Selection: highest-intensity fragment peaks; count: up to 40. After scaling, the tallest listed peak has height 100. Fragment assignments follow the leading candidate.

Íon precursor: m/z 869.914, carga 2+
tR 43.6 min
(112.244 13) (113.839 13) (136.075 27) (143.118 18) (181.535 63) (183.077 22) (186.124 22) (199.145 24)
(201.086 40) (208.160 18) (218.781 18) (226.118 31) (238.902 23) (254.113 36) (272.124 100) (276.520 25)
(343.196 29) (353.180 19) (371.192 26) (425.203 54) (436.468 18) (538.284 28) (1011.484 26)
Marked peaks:
- immonium Y, 136.08
- b2-H2O, 183.08
- internal VV, 199.15
- b2, 201.09
- b3-H2O, 254.11
- b3, 272.12
- a4, 343.20
- b4-H2O, 353.18
- b4, 371.19
- y3, 425.20
- y4, 538.28
- y8, 1011.48
Peptide candidates:
- EAAVVEEGEWTIYDK, fairly confident
Modified residues: none
Elemental formula: C78H115N17O28
Theoretical neutral mass: 1737.8097 Da
Intensity explained: 62%
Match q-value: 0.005
Source protein: Nitric-oxide reductase (MELA_02434, A0A564ZL33)
Protein positions: 783-797
Order not shown by the fragments: E1-A2, V5-E7, G8-T11, Y13-K15

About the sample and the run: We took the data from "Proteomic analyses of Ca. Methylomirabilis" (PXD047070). The sample material stems from Methylomirabilis (SeqCode). Proteomic profiling of a bioreactor enrichment culture of Candidatus Methylomirabilis performing methane-dependent complete denitrification. Per the protocol, three biological replicates were sampled at the enrichment stage (day 380) and at the purification stage (day 1330); only one run is deposited. The sample: treatment: methane-dependent complete denitrification; method: LC-MS/MS data-dependent acquisition. The enzyme used for digestion was trypsin. For these spectra the fragmentation method was HCD.